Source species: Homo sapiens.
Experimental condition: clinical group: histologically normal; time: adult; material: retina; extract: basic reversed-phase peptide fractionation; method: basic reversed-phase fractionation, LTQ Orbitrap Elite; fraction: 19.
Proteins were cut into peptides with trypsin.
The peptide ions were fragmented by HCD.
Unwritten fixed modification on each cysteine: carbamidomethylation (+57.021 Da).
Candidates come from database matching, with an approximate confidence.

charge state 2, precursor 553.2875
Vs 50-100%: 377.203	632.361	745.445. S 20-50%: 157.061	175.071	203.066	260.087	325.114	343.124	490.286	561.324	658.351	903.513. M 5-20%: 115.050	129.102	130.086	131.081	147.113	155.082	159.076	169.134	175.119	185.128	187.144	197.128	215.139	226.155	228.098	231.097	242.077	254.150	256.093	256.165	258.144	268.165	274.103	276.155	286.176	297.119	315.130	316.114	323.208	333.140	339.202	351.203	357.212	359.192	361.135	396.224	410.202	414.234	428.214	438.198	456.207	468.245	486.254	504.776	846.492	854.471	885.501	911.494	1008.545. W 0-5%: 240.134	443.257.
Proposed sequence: SDGTIAAITEK
Confidence in the match: very high
PTMs: none; Error: -5.3 ppm; Matched intensity: 70%; Cleavages seen: 9 of 10; Neutral mass: 1104.560 Da
Peak assignments:
y(1)-H2O	129.102
y(1)-NH3	130.086
GT-CO internal	131.081
y(1)	147.113
GT internal	159.076
a(2)	175.071
IA internal	185.128
TI-CO internal	187.144
TI-H2O internal	197.128
b(2)	203.066
TI internal	215.139
TE internal	231.097
b(3)-H2O	242.077
DGT-H2O internal	256.093
IAA internal	256.165
y(2)-H2O	258.144
b(3)	260.087
TIA-H2O internal	268.165
DGT internal	274.103
y(2)	276.155
TIA internal	286.176
a(4)	333.140
b(4)-H2O	343.124
TIAA internal	357.212
y(3)-H2O	359.192
b(4)	361.135
y(3)	377.203
y(9)-H2O 2+	443.257
b(5)-H2O	456.207
y(4)	490.286
y(5)	561.324
y(6)	632.361
y(7)	745.445
y(8)	846.492
y(9)-H2O	885.501
y(9)	903.513